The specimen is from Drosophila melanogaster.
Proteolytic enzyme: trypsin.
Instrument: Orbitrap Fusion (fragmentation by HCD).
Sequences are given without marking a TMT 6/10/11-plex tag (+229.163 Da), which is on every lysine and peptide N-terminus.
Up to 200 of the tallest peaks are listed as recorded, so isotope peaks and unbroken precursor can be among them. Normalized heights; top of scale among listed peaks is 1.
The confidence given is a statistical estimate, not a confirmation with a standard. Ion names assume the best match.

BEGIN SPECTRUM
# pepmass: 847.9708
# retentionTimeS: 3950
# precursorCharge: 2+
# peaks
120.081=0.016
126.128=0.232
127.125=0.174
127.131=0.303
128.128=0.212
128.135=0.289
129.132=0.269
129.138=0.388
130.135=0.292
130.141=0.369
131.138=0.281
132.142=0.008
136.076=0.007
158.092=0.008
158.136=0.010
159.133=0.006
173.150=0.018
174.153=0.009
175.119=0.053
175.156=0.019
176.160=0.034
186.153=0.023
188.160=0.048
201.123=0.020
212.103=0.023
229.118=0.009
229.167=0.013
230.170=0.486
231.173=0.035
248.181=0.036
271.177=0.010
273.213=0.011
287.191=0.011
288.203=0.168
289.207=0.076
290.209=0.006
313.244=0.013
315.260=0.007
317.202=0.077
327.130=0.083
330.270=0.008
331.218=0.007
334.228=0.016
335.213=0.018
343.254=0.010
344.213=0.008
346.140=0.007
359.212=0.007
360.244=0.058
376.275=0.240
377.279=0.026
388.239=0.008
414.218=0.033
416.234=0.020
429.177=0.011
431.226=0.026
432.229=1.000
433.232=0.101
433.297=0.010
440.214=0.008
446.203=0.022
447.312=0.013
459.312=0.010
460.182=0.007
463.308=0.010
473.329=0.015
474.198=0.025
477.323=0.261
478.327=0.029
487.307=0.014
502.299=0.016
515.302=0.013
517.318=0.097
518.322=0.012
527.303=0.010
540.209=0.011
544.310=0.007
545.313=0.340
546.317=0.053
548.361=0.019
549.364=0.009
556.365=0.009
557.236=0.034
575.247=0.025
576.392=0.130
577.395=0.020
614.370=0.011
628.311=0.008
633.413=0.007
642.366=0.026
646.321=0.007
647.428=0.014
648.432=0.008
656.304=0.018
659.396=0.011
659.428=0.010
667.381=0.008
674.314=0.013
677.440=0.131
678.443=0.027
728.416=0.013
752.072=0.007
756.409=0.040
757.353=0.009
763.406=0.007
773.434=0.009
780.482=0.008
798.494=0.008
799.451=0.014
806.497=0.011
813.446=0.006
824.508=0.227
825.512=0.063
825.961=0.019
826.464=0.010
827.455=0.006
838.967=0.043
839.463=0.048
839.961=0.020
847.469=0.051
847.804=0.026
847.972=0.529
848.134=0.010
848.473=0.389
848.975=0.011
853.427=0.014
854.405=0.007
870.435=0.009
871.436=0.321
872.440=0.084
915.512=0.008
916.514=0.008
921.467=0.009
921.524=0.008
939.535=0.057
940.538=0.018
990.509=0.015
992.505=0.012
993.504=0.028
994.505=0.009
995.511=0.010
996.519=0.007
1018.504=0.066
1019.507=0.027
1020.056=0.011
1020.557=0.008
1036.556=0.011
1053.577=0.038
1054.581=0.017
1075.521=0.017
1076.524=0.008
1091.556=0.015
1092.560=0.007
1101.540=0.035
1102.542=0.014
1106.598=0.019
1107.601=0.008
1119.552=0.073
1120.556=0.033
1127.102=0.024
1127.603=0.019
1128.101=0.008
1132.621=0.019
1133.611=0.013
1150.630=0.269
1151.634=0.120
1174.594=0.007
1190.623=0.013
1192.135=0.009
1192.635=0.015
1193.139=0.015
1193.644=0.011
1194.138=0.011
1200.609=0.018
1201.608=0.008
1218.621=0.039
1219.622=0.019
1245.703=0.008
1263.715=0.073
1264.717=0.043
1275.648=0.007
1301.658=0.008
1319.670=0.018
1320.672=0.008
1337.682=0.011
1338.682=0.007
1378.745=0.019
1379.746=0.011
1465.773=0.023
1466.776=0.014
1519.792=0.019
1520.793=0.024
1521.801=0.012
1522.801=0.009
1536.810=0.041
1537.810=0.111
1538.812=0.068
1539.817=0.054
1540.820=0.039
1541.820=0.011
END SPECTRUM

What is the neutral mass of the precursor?
1693.927 Da. Working: subtract the proton mass 1.00728 from the m/z, then multiply by 2.

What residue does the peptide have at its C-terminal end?
Lysine, K.

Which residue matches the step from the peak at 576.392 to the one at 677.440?
The observed gap, 101.048, agrees with the residue mass of threonine (T), 101.048.

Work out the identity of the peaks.
120.081	immonium F
126.128	tag reporter
127.125	tag reporter
127.131	tag reporter
128.128	tag reporter
128.135	tag reporter
129.132	tag reporter
129.138	tag reporter
130.135	tag reporter
130.141	tag reporter
131.138	tag reporter
132.142	tag reporter iso1
201.123	internal TV
212.103	internal PN
229.118	internal DL
230.170	intact tag
231.173	intact tag iso1
317.202	b1
327.130	internal PND
376.275	y1
377.279	y1 iso1
414.218	b2-H2O
432.229	b2
433.232	b2 iso1
440.214	internal DLPN
459.312	y2-H2O
474.198	internal PNDF
477.323	y2
478.327	y2 iso1
517.318	a3
518.322	a3 iso1
545.313	b3
546.317	b3 iso1
575.247	internal PNDFT
576.392	y3
577.395	y3 iso1
614.370	a4
642.366	b4
659.428	y4-H2O
674.314	internal PNDFTV
677.440	y4
678.443	y4 iso1
728.416	a5
756.409	b5
806.497	y5-H2O
824.508	y5
825.512	y5 iso1
838.967	parent-H2O 2+
839.463	parent-H2O 2+ iso1
839.961	parent-H2O 2+ iso2
847.972	parent 2+
848.473	parent 2+ iso1
848.975	parent 2+ iso2
853.427	b6-H2O
854.405	b6-NH3
871.436	b6
872.440	b6 iso1
921.524	y6-H2O
939.535	y6
940.538	y6 iso1
990.509	a7
1018.504	b7
1019.507	b7 iso1
1036.556	y7-NH3
1053.577	y7
1054.581	y7 iso1
1091.556	a8
1092.560	a8 iso1
1101.540	b8-H2O
1102.542	b8-H2O iso1
1119.552	b8
1120.556	b8 iso1
1132.621	y8-H2O
1150.630	y8
1151.634	y8 iso1
1190.623	a9
1200.609	b9-H2O
1201.608	b9-H2O iso1
1218.621	b9
1219.622	b9 iso1
1245.703	y9-H2O
1263.715	y9
1264.717	y9 iso1
1301.658	b10-H2O
1319.670	b10
1320.672	b10 iso1
1378.745	y10
1379.746	y10 iso1

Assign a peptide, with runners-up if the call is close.
SDLPNDFTVTK [99%]

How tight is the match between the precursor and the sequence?
m/z (calc) = 847.9719; error = -1.3 ppm.

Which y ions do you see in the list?
y1, y2, y3, y4, y5, y6, y7, y8, y9 and y10.

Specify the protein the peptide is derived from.
MIP04546p (CG12214-RB, C6SUV9), residues 30 to 40; the same sequence is also encoded elsewhere (other genes: 1).